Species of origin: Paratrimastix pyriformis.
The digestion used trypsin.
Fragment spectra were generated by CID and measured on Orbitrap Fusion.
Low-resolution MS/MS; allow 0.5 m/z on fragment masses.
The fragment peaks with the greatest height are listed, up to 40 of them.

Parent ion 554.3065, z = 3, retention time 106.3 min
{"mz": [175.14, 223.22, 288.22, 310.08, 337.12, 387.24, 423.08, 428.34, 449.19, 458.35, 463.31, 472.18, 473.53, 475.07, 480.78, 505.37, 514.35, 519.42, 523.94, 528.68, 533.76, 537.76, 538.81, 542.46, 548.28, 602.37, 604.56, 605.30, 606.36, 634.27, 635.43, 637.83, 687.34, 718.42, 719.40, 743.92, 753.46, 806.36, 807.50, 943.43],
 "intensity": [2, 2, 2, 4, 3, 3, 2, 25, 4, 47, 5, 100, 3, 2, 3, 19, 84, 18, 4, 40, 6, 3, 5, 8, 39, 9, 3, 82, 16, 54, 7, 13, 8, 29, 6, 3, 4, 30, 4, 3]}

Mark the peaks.
y1 +R at 175.14, y2 +I at 288.22, y3 +V at 387.24, y4 +A at 458.35, y5 +F at 605.30, y6 +I at 718.42, y7++ +H at 428.34, y9++ +GD at 514.35, b3 +[+229.1629]-AFA at 519.42, b4 +D at 634.27, b6 +GD at 806.36, b7 +H at 943.43, b7++ at 472.18, b8++ +I at 528.68, b9++ +F at 602.37, b10++ +A at 637.83, b11++ +V at 687.34, b12++ +I at 743.92, y9-H2O++ at 505.37, b7-H2O++ at 463.31, prec-H2O+++ at 548.28, b4 iso1 at 635.43, y6 iso1 at 719.40, b6 iso1 at 807.50

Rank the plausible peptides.
[+229.1629]-AFADGDHIFAVIR
Match confidence: 99%

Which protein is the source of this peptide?
Narbonolide/10-deoxymethynolide synthase PikA1 (PAPYR_8948, A0ABQ8U9J5), residues 1249 to 1261.

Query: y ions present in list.
y1, y2, y3, y4, y5, y6, y7 and y9.